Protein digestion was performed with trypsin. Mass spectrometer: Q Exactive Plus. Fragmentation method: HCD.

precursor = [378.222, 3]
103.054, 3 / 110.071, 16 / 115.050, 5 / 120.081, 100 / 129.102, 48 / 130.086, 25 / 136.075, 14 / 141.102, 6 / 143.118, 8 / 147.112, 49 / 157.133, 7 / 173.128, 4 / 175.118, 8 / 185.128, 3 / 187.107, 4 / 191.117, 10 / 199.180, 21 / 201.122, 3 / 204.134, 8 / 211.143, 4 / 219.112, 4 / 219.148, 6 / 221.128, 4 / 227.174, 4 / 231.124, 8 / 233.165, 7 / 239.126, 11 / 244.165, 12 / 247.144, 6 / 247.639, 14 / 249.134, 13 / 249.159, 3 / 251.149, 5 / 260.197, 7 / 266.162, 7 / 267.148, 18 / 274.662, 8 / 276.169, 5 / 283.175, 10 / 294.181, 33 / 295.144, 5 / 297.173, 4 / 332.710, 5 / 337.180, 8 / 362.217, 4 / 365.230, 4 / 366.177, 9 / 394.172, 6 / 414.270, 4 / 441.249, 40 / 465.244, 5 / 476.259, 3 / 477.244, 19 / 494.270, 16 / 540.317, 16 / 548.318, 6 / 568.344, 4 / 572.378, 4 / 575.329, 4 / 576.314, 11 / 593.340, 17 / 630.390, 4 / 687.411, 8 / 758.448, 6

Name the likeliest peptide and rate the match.
KHLDVVFFK (99%)

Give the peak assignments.
imm(H) 110.07 | imm(F) 120.08 | y1-H2O+ 129.10 | y1-NH3+ 130.09 | y1+ 147.11 | int. VF-CO 219.15 | y3++ 221.13 | b4-NH3++ 239.13 | int. VF 247.14 | b4++ 247.64 | b2-NH3+ 249.13 | int. HL 251.15 | b2+ 266.16 | int. FF-CO 267.15 | y2-H2O+ 276.17 | y2+ 294.18 | int. FF 295.14 | b5++ 297.17 | b3-NH3+ 362.22 | int. HLD 366.18 | y3+ 441.25 | int. HLDV 465.24 | b4-H2O+ 476.26 | b4-NH3+ 477.24 | b4+ 494.27 | y4+ 540.32 | b5-H2O+ 575.33 | b5-NH3+ 576.31 | b5+ 593.34

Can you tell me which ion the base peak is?
The peak at m/z 120.081 is imm(F): the immonium ion of phenylalanine.

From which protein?
Thioredoxin H3 (TRX3, Q42403), residues 55 to 63.